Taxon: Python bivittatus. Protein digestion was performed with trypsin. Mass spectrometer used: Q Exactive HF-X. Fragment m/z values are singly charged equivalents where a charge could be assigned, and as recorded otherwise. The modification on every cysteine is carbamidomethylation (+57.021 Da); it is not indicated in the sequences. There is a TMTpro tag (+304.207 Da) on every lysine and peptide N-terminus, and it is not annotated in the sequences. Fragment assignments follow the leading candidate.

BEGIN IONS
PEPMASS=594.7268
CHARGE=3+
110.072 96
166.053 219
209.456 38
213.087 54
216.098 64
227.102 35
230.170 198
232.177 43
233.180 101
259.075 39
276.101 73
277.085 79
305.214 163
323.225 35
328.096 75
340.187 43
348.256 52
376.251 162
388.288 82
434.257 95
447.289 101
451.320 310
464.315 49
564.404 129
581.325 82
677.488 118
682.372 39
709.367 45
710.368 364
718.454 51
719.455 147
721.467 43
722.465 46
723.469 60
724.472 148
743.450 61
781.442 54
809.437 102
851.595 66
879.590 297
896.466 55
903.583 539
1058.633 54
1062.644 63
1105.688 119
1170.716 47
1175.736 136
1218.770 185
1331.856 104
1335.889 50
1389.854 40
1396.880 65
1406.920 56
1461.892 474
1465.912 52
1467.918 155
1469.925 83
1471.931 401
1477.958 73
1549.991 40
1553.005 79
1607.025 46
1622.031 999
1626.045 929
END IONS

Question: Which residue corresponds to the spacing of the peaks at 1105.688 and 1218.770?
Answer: Difference 113.082, in line with leucine or isoleucine (L/I) (residue mass 113.084).

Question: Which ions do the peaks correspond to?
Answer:
ion	m/z
y1 +K	451.320
y2 +I	564.404
y3 +L	677.488
y5 +PE	903.583
y6 +K	1335.889
y7 +A	1406.920
b1 +A	376.251
b2 +A	447.289
b3 +K	879.590
b5 +PE	1105.688
b6 +L	1218.770
b7 +I	1331.856
a1	348.256
a3	851.595
int PEL	340.187
intact tag	305.214

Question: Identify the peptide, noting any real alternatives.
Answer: AAKPELIK
Estimated confidence: almost certain